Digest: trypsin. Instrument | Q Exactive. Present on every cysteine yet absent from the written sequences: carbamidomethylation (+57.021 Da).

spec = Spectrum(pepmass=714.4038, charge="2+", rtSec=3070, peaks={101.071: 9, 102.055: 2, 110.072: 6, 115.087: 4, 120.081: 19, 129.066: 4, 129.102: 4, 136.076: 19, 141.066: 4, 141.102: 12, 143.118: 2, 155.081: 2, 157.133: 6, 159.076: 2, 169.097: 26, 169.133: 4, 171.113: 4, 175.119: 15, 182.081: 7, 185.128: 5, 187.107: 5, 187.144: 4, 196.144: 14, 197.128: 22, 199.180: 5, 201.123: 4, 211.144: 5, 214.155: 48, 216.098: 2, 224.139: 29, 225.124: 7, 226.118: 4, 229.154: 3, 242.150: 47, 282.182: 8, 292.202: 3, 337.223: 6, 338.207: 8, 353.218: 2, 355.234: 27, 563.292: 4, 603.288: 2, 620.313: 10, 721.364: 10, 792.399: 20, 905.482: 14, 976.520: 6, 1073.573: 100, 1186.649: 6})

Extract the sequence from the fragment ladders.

The precursor ion (m/z 714.4038, charge 2+) has a neutral mass of 1426.793 Da.

The y series is read from the C-terminus and starts from water plus a proton (19.018):
y1 175.119: +156.101 = R
y 563.292: +388.173 = a gap that this step does not resolve
y 620.313: +57.021 = G
y 721.364: +101.051 = T
y 792.399: +71.035 = A
y 905.482: +113.083 = L/I
y 976.520: +71.038 = A
y 1073.573: +97.053 = P
y 1186.649: +113.076 = L/I
What is left from the last y ion to MH+: 241.15 = a gap that could be L/I + Q

b series read N-terminus first; origin at a proton (1.007):
b2 242.150: +241.143 = a gap that could be L/I + Q
b3 355.234: +113.084 = L/I

What the steps support is <241.143>LPALATG<388.173>R; they leave the rest open. Leu and Ile weigh the same, so both are written L.

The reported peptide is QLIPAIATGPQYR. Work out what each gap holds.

QL accounts for the 241.143 gap (calc. 241.143).
PQY accounts for the 388.173 gap (calc. 388.175).
Calculated mass 1426.793 Da; observed 1426.793 Da.

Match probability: 99%
Fragment assignments:
a1	101.071
imm. Y	136.076
int. TG-H2O	141.066
int. PA-CO	141.102
int. GP	155.081
int. AI-CO	157.133
int. TG	159.076
int. PA	169.097
y1	175.119
int. AI	185.128
int. IP	211.144
a2	214.155
b2-H2O	224.139
b2-NH3	225.124
int. PQ	226.118
b2	242.150
int. IPA	282.182
b3-H2O	337.223
b3-NH3	338.207
int. PAIA	353.218
b3	355.234
y4	563.292
y5-NH3	603.288
y5	620.313
y6	721.364
y7	792.399
y8	905.482
y9	976.520
y10	1073.573
y11	1186.649